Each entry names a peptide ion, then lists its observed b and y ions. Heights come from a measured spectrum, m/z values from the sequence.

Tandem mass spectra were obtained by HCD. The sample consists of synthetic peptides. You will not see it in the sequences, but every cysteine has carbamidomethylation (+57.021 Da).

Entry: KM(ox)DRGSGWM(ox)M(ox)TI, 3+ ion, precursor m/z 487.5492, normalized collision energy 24
132.102=2930 <y_1>
233.150=3254 <y_2>
380.185=374 <y_3>
467.714=1136 <b_8^2+>
541.231=8799 <b_9^2+>
614.749=8521 <b_10^2+>
665.273=10000 <b_11^2+>

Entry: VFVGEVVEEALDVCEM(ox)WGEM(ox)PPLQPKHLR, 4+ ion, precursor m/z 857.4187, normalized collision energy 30
175.119=1816 <y_1>
247.144=10000 <b_2>
288.203=842 <y_2>
325.708=880 <y_5^2+>
346.213=1342 <b_3>
403.234=592 <b_4>
425.262=606 <y_3>
532.277=2878 <b_5>
535.617=609 <y_13^3+>
543.333=6226 <y_9^2+>
616.850=2175 <y_10^2+>
631.345=4177 <b_6>
650.410=3225 <y_5>
680.987=1632 <y_16^3+>
709.882=7148 <y_12^2+>
730.413=2111 <b_7>
802.922=5112 <y_13^2+>
859.456=1501 <b_8>
876.440=2568 <y_14^2+>
940.961=2051 <y_15^2+>
988.499=1477 <b_9>
1020.976=4087 <y_16^2+>
1059.536=2448 <b_10>
1070.510=1010 <y_17^2+>
1085.658=2734 <y_9>
1128.024=2068 <y_18^2+>
1172.620=1704 <b_11>
1184.566=1467 <y_19^2+>
1287.647=1322 <b_12>
1349.127=1476 <y_22^2+>

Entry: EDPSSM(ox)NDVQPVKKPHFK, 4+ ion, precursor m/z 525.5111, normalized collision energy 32
147.113=2242 <y_1>
245.077=1270 <b_2>
294.181=1211 <y_2>
327.540=961 <y_8^3+>
431.240=362 <y_3>
442.279=1213 <y_7^2+>
490.806=10000 <y_8^2+>
528.293=2185 <y_4>
528.617=554 <y_13^3+>
554.835=944 <y_9^2+>
557.628=502 <y_14^3+>
604.369=3789 <y_10^2+>
618.989=3877 <y_16^3+>
656.388=925 <y_5>
661.883=2073 <y_11^2+>
718.904=3633 <y_12^2+>
784.483=1240 <y_6>
792.422=477 <y_13^2+>
835.938=725 <y_14^2+>
879.454=776 <y_15^2+>
883.551=362 <y_7>
980.604=2949 <y_8>

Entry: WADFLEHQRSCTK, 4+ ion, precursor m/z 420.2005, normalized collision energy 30
147.113=1371 <y_1>
248.160=693 <y_2>
258.124=168 <b_2>
306.152=1447 <y_7^3+>
326.166=410 <y_5^2+>
373.151=144 <b_3>
386.861=941 <y_9^3+>
390.195=2725 <y_6^2+>
408.191=382 <y_3>
435.884=1471 <y_10^3+>
450.206=1074 <b_7^2+>
458.725=9258 <y_7^2+>
474.226=875 <y_11^3+>
495.223=715 <y_4>
497.905=1144 <y_12^3+>
511.230=441 <b_12^3+>
514.235=4927 <b_8^2+>
523.246=10000 <y_8^2+>
579.788=8618 <y_9^2+>
633.303=129 <b_5>
653.322=6235 <y_10^2+>
710.836=3850 <y_11^2+>
715.817=146 <b_11^2+>
762.346=602 <b_6>
779.383=1892 <y_6>
899.405=411 <b_7>
916.442=845 <y_7>
1045.484=648 <y_8>

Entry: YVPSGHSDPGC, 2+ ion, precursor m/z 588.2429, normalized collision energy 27
179.048=861 <y_1>
236.070=442 <y_2>
263.139=1648 <b_2>
333.123=1355 <y_3>
457.177=10000 <y_9^2+>
729.262=565 <y_7>
816.294=461 <y_8>
913.347=6914 <y_9>

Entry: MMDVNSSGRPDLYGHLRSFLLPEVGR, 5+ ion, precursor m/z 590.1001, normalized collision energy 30
175.119=378 <y_1>
232.140=378 <y_2>
263.088=1281 <b_2>
279.156=6025 <y_5^2+>
331.209=2483 <y_3>
335.698=217 <y_6^2+>
378.115=1355 <b_3>
460.251=2101 <y_4>
477.184=122 <b_4>
557.304=10000 <y_5>
643.883=308 <y_11^2+>
670.388=448 <y_6>
712.412=248 <y_12^2+>
722.007=510 <b_19^3+>
728.068=780 <y_19^3+>
740.923=759 <y_13^2+>
757.078=1373 <y_20^3+>
759.702=701 <b_20^3+>
786.089=2844 <y_21^3+>
797.396=218 <b_21^3+>
822.454=341 <y_14^2+>
824.103=6587 <y_22^3+>
857.126=1169 <y_23^3+>
878.996=364 <y_15^2+>
895.468=1218 <y_24^3+>
936.510=100 <y_16^2+>
985.036=204 <y_17^2+>
1082.507=360 <b_19^2+>
1139.049=337 <b_20^2+>

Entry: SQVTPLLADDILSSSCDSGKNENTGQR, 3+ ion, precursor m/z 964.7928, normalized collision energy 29
175.119=760 <y_1>
216.098=10000 <b_2>
315.166=3989 <b_3>
360.199=407 <y_3>
416.214=2981 <b_4>
461.247=293 <y_4>
545.765=216 <y_10^2+>
575.290=472 <y_5>
626.351=356 <b_6>
704.332=231 <y_6>
739.435=431 <b_7>
770.326=500 <y_14^2+>
813.842=961 <y_15^2+>
818.375=858 <y_7>
870.384=624 <y_16^2+>
926.926=395 <y_17^2+>
946.470=475 <y_8>
984.440=649 <y_18^2+>
1003.492=472 <y_9>
1041.953=1094 <y_19^2+>
1077.472=2383 <y_20^2+>
1090.524=1130 <y_10>
1134.014=1794 <y_21^2+>
1190.556=590 <y_22^2+>
1239.082=8257 <y_23^2+>
1289.606=2133 <y_24^2+>
1339.140=1360 <y_25^2+>
1365.581=310 <y_12>
1452.613=419 <y_13>
1539.645=485 <y_14>
1626.677=955 <y_15>

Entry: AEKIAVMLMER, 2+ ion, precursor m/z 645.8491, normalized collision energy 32
175.119=2194 <y_1>
201.087=400 <b_2>
329.182=1084 <b_3>
435.202=367 <y_3>
442.266=2659 <b_4>
513.303=427 <b_5>
545.809=1445 <y_9^2+>
548.286=767 <y_4>
612.372=242 <b_6>
679.327=2690 <y_5>
778.395=3455 <y_6>
849.432=10000 <y_7>
962.516=6089 <y_8>
1090.611=915 <y_9>

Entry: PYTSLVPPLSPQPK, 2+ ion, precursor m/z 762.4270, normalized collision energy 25
244.166=179 <y_2>
261.123=542 <b_2>
362.171=739 <b_3>
432.253=93 <y_8^2+>
449.203=364 <b_4>
469.277=238 <y_4>
556.309=240 <y_5>
562.287=1843 <b_5>
661.356=3430 <b_6>
758.408=142 <b_7>
766.446=216 <y_7>
863.499=10000 <y_8>
962.567=1737 <y_9>
968.545=81 <b_9>
1055.577=29 <b_10>
1075.651=333 <y_10>
1162.683=396 <y_11>
1263.731=581 <y_12>
1280.688=30 <b_12>
1426.794=28 <y_13>